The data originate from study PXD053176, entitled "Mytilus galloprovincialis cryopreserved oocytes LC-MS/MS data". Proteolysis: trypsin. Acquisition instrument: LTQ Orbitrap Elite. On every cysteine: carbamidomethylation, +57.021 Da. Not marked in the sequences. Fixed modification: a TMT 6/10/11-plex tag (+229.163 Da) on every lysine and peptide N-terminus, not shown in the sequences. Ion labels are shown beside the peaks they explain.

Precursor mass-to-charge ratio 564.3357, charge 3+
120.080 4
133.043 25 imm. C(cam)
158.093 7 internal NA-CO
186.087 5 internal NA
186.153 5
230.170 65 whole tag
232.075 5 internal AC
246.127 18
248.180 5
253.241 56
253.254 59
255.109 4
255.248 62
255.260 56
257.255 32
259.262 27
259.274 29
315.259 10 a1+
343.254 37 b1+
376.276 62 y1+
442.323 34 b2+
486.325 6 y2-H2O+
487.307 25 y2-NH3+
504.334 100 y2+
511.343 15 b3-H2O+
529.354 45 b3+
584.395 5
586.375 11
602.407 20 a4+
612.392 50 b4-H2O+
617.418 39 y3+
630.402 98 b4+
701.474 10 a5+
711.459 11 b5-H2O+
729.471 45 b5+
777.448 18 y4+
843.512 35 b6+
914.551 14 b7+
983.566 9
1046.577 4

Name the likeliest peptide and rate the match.
1. LVSTVNACIQK - firm

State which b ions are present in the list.
b1, b2, b3, b4, b5, b6 and b7.